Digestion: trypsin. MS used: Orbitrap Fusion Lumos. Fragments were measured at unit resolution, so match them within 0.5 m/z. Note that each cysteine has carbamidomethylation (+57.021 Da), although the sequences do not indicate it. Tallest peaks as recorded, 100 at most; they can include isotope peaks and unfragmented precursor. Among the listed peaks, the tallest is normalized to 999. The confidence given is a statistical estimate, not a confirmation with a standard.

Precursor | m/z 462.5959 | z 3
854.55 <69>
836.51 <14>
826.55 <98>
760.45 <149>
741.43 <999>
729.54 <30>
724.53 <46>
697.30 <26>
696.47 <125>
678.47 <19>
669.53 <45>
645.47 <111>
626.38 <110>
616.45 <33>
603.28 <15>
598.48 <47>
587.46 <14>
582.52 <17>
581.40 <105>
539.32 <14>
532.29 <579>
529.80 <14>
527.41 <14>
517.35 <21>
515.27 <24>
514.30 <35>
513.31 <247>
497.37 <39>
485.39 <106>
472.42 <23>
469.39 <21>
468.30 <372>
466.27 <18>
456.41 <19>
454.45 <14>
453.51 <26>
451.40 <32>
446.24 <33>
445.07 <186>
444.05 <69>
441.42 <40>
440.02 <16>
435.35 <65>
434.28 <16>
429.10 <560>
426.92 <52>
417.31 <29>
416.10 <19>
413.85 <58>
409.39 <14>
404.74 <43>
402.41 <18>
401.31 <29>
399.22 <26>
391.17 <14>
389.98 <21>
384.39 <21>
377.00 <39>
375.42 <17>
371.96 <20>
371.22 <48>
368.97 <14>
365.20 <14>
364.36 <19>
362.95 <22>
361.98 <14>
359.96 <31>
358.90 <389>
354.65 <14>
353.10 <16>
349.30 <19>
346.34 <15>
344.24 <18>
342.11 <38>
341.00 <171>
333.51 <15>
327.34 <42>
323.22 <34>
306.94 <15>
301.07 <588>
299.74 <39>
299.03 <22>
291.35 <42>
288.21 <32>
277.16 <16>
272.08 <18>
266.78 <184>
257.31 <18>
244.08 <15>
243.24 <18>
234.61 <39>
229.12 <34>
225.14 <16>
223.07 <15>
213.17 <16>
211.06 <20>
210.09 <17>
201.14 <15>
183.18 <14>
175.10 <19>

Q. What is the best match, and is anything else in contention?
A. {"RIGWLDLPM[+15.9949]LR": "99%"}

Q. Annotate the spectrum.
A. y2 (288.21) | y3 (435.35) | y4 (532.29) | y4++ (266.78) | y5 (645.47) | y5++ (323.22) | y6 (760.45) | b3 (327.34) | b4 (513.31) | b5 (626.38) | b6 (741.43) | b6++ (371.22) | b7 (854.55) | a4 (485.39) | a7 (826.55)

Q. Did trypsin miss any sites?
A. 1 altogether: after R1.